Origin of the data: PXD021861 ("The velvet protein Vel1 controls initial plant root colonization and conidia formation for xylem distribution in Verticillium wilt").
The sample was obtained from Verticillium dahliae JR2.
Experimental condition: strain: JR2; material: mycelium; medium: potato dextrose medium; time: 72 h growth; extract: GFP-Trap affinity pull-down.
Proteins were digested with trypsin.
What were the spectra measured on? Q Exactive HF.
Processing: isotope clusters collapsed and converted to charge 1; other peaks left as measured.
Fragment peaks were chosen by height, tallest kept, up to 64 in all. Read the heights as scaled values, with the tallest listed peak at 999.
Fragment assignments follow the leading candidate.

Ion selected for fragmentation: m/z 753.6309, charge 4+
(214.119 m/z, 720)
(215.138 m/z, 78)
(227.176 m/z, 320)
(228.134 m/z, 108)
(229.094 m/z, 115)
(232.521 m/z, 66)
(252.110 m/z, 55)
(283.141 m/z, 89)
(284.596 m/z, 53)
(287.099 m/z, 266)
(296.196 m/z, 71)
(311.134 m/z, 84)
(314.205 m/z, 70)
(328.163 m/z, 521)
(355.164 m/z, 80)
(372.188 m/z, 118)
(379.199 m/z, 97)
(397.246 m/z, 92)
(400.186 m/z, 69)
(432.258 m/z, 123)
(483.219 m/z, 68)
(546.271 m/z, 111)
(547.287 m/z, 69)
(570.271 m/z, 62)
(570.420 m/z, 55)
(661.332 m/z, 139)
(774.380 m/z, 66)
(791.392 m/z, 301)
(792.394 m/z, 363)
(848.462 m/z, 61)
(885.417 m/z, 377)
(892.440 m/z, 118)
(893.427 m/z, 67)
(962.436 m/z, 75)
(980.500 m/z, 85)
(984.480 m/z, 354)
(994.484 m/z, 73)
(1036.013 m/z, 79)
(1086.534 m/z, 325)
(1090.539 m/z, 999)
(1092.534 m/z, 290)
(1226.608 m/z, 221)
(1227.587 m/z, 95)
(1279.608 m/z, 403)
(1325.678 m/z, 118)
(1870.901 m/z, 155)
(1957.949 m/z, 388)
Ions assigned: {"214.119": "b2", "328.163": "b3", "1957.949": "y19", "885.417": "y8", "984.480": "y9", "1086.534": "y21 2+", "287.099": "int. GDN", "1226.608": "y11", "1870.901": "y18", "661.332": "y6", "432.258": "y4", "1325.678": "y12", "892.440": "y17 2+", "372.188": "int. ADGK", "229.094": "int. NN", "228.134": "int. NL", "311.134": "b3-NH3", "1036.013": "y20 2+", "215.138": "int. IT", "547.287": "y5", "252.110": "int. HN"}
Peptide matches:
* VNNLGDNITISSSADGKVEIVSHNDLSGR (prob. 0.99)
Formula: C124H207N39O48 | Precursor error: -0.4 ppm | Protein's organism: Verticillium dahliae | Measured neutral mass: 3010.494 Da